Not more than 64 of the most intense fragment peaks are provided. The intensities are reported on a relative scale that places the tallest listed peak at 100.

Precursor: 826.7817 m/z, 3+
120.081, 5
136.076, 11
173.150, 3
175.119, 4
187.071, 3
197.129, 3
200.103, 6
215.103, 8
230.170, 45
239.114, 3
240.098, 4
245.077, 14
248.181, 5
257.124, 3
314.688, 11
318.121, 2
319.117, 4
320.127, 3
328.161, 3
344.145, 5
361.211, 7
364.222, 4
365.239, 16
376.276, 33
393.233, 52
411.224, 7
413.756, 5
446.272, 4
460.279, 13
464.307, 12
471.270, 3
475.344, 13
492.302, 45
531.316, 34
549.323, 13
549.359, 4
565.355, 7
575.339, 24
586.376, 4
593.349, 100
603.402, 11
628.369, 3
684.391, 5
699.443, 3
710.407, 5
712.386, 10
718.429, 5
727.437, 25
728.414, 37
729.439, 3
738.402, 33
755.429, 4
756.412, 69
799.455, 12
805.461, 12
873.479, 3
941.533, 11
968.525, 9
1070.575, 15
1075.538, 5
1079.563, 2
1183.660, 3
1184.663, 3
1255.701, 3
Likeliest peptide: [+229.1629]-MVAPVVDEIAQQYSDQVK[+229.1629], probability 99%
Calculated monoisotopic mass: 2477.3242 Da
Precursor error: -0.4 ppm
Intensity explained: 33%
Backbone bonds with an ion: 14 of 17
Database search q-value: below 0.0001
Species: Synechococcus elongatus
Residues the ladder does not order: V6-D7, A10-Q12
Fragment matches: y1 376.28 | y2 475.34 | y3 603.40 | y4 718.43 | y5 805.46 | y6 968.53 | b1 361.21 | b2 460.28 | b3 531.32 | b4 628.37 | b5 727.44 | b7 941.53 | b8 1070.58 | b9 1183.66 | y3-NH3 586.38 | y7-NH3 1079.56 | a5 699.44 | int(AQQ) 328.16 | int(VDE) 344.15 | int(PVVD) 411.22 | immonium Y 136.08 | cleaved tag 230.17 | b9 13C 1184.66

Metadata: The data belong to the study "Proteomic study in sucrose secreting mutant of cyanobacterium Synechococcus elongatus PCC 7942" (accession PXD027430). Sampled organism(s): Synechococcus elongatus PCC 7942 = FACHB-805. Sample conditions: strain: PCC 7942. The protease here was trypsin. Data were collected on Q Exactive HF.